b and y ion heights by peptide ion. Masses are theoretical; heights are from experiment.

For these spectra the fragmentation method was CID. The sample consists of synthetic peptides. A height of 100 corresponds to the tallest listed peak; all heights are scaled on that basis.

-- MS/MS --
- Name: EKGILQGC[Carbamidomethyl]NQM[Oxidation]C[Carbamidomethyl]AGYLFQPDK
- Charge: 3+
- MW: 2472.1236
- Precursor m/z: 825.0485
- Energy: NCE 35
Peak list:
258.145 (3%) "b(2)"
262.140 (2%) "y(2)"
335.200 (2%) "b(6)^2"
359.193 (53%) "y(3)"
428.250 (4%) "b(4)"
443.726 (1%) "b(8)^2"
455.737 (1%) "y(7)^2"
487.251 (12%) "y(4)"
519.766 (1%) "y(9)^2"
541.334 (10%) "b(5)"
564.777 (2%) "b(10)^2"
599.782 (5%) "y(10)^2"
634.320 (45%) "y(5)"
638.295 (10%) "b(11)^2"
669.393 (18%) "b(6)"
673.299 (12%) "y(11)^2"
718.310 (9%) "b(12)^2"
726.414 (4%) "b(7)"
737.329 (9%) "y(12)^2"
747.404 (40%) "y(6)"
753.829 (17%) "b(13)^2"
782.339 (7%) "b(14)^2"
794.350 (15%) "y(13)^2"
863.871 (12%) "b(15)^2"
874.365 (12%) "y(14)^2"
886.445 (7%) "b(8)"
902.876 (61%) "y(15)^2"
910.467 (18%) "y(7)"
920.413 (16%) "b(16)^2"
966.906 (23%) "y(16)^2"
967.488 (100%) "y(8)"
993.947 (13%) "b(17)^2"
1000.488 (6%) "b(9)"
1023.448 (43%) "y(17)^2"
1038.526 (26%) "y(9)"
1057.976 (52%) "b(18)^2"
1079.990 (3%) "y(18)^2"
1106.503 (2%) "b(19)^2"
1108.500 (21%) "y(19)^2"
1128.547 (7%) "b(10)"
1164.016 (5%) "b(20)^2"
1172.548 (3%) "y(20)^2"
1198.556 (21%) "y(10)"
1275.582 (2%) "b(11)"
1345.592 (7%) "y(11)"

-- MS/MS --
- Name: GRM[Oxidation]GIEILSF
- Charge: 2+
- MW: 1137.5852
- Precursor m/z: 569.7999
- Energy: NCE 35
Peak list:
166.086 (5%) "y(1)"
253.118 (50%) "y(2)"
366.202 (16%) "y(3)"
387.202 (6%) "b(7)^2"
443.744 (38%) "b(8)^2"
479.286 (5%) "y(4)"
487.260 (100%) "b(9)^2"
531.271 (11%) "b(5)"
608.329 (7%) "y(5)"
660.313 (10%) "b(6)"
773.397 (35%) "b(7)"
886.482 (91%) "b(8)"
925.470 (1%) "y(8)"
973.514 (11%) "b(9)"

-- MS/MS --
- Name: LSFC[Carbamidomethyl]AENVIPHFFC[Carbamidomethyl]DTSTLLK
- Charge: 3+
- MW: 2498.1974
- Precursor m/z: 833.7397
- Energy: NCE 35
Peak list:
508.222 (4%) "b(4)"
561.361 (2%) "y(5)"
579.260 (2%) "b(5)"
616.305 (2%) "y(10)^2"
634.808 (3%) "b(11)^2"
662.408 (4%) "y(6)"
684.834 (21%) "y(11)^2"
708.302 (4%) "b(6)"
733.361 (70%) "y(12)^2"
777.435 (4%) "y(7)"
781.877 (2%) "b(13)^2"
789.903 (100%) "y(13)^2"
822.345 (5%) "b(7)"
839.437 (3%) "y(14)^2"
861.892 (2%) "b(14)^2"
896.459 (30%) "y(15)^2"
921.413 (18%) "b(8)"
937.466 (3%) "y(8)"
960.980 (38%) "y(16)^2"
969.929 (2%) "b(16)^2"
996.498 (60%) "y(17)^2"
1013.445 (2%) "b(17)^2"
1034.498 (16%) "b(9)"
1076.514 (49%) "y(18)^2"
1084.534 (6%) "y(9)"
1120.511 (3%) "b(19)^2"
1131.550 (3%) "b(10)"
1150.048 (36%) "y(19)^2"
1177.053 (3%) "b(20)^2"
1193.564 (15%) "y(20)^2"
1231.603 (7%) "y(10)"
1465.714 (9%) "y(12)"

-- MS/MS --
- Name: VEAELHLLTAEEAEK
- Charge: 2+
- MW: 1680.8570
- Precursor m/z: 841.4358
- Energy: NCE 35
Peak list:
276.155 (1%) "y(2)"
300.155 (3%) "b(3)"
347.193 (6%) "y(3)"
429.198 (6%) "b(4)"
445.727 (2%) "y(8)^2"
476.235 (10%) "y(4)"
502.269 (2%) "y(9)^2"
539.301 (2%) "b(10)^2"
542.282 (5%) "b(5)"
570.798 (12%) "y(10)^2"
603.822 (2%) "b(11)^2"
605.278 (10%) "y(5)"
627.340 (9%) "y(11)^2"
668.343 (2%) "b(12)^2"
676.315 (23%) "y(6)"
679.341 (33%) "b(6)"
691.862 (8%) "y(12)^2"
703.862 (3%) "b(13)^2"
727.380 (73%) "y(13)^2"
768.383 (4%) "b(14)^2"
777.362 (59%) "y(7)"
791.902 (10%) "y(14)^2"
792.425 (56%) "b(7)"
890.447 (83%) "y(8)"
905.509 (36%) "b(8)"
1003.531 (74%) "y(9)"
1006.557 (18%) "b(9)"
1077.594 (8%) "b(10)"
1140.589 (100%) "y(10)"
1206.636 (17%) "b(11)"
1253.674 (26%) "y(11)"
1335.679 (15%) "b(12)"
1382.716 (5%) "y(12)"
1406.716 (8%) "b(13)"
1453.753 (7%) "y(13)"
1535.759 (20%) "b(14)"

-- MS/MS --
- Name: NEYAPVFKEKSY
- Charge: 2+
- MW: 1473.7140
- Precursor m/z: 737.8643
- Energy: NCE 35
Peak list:
244.093 (8%) "b(2)"
269.113 (3%) "y(2)"
397.208 (3%) "y(3)"
407.156 (49%) "b(3)"
450.745 (1%) "y(7)^2"
478.193 (16%) "b(4)"
499.271 (16%) "y(8)^2"
526.251 (5%) "y(4)"
534.790 (3%) "y(9)^2"
575.246 (1%) "b(5)"
603.811 (7%) "b(10)^2"
616.322 (24%) "y(10)^2"
647.327 (33%) "b(11)^2"
654.346 (10%) "y(5)"
674.314 (3%) "b(6)"
680.843 (4%) "y(11)^2"
801.414 (18%) "y(6)"
821.383 (4%) "b(7)"
900.483 (3%) "y(7)"
949.478 (1%) "b(8)"
997.535 (100%) "y(8)"
1068.572 (30%) "y(9)"
1078.520 (9%) "b(9)"
1206.615 (11%) "b(10)"
1231.636 (14%) "y(10)"
1293.647 (1%) "b(11)"

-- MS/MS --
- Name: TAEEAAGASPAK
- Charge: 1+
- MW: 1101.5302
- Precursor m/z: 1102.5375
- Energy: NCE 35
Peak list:
315.203 (15%) "y(3)"
402.235 (89%) "y(4)"
431.177 (2%) "b(4)"
473.272 (28%) "y(5)"
502.214 (7%) "b(5)"
530.293 (97%) "y(6)"
573.251 (13%) "b(6)"
601.330 (77%) "y(7)"
630.273 (12%) "b(7)"
672.367 (100%) "y(8)"
701.310 (25%) "b(8)"
788.342 (66%) "b(9)"
801.410 (96%) "y(9)"
885.395 (6%) "b(10)"
930.453 (39%) "y(10)"
956.432 (29%) "b(11)"
1001.490 (14%) "y(11)"

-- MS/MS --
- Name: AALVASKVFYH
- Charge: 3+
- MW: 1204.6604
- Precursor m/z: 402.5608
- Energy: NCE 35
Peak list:
143.081 (8%) "b(2)"
156.077 (4%) "y(1)"
256.166 (6%) "b(3)"
283.142 (1%) "y(4)^2"
321.203 (6%) "b(7)^2"
347.190 (1%) "y(5)^2"
355.234 (21%) "b(4)"
370.737 (7%) "b(8)^2"
390.706 (8%) "y(6)^2"
426.271 (23%) "b(5)"
466.208 (5%) "y(3)"
475.758 (32%) "y(8)^2"
532.300 (100%) "y(9)^2"
565.277 (4%) "y(4)"
567.819 (12%) "y(10)^2"
641.398 (2%) "b(7)"
851.441 (1%) "y(7)"

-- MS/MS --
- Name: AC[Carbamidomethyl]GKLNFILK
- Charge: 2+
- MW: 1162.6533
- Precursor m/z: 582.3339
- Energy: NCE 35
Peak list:
232.075 (15%) "b(2)"
260.197 (24%) "y(2)"
289.096 (5%) "b(3)"
373.281 (8%) "y(3)"
374.242 (2%) "y(6)^2"
396.197 (3%) "b(7)^2"
417.191 (9%) "b(4)"
438.289 (15%) "y(7)^2"
452.739 (5%) "b(8)^2"
466.800 (24%) "y(8)^2"
509.281 (3%) "b(9)^2"
520.349 (13%) "y(4)"
530.276 (15%) "b(5)"
546.815 (75%) "y(9)^2"
634.392 (28%) "y(5)"
644.318 (9%) "b(6)"
747.476 (73%) "y(6)"
791.387 (18%) "b(7)"
875.571 (13%) "y(7)"
904.471 (55%) "b(8)"
932.593 (100%) "y(8)"
1017.555 (46%) "b(9)"

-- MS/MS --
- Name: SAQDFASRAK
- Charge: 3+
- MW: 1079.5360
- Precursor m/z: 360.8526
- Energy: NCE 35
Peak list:
159.076 (11%) "b(2)"
340.198 (7%) "y(6)^2"
397.711 (13%) "y(7)^2"
402.162 (2%) "b(4)"
461.741 (100%) "y(8)^2"
497.259 (10%) "y(9)^2"

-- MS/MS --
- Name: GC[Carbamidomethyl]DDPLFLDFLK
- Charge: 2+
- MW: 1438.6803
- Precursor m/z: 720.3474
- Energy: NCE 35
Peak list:
218.059 (7%) "b(2)"
260.197 (3%) "y(2)"
333.086 (10%) "b(3)"
407.265 (11%) "y(3)"
448.113 (31%) "b(4)"
496.794 (3%) "y(8)^2"
522.292 (45%) "y(4)"
545.166 (2%) "b(5)"
554.308 (1%) "y(9)^2"
635.376 (43%) "y(5)"
658.250 (26%) "b(6)"
691.837 (6%) "y(11)^2"
782.445 (36%) "y(6)"
805.319 (32%) "b(7)"
895.529 (7%) "y(7)"
918.403 (36%) "b(8)"
992.582 (100%) "y(8)"
1033.430 (11%) "b(9)"
1107.609 (26%) "y(9)"
1180.498 (5%) "b(10)"
1222.635 (46%) "y(10)"
1293.582 (11%) "b(11)"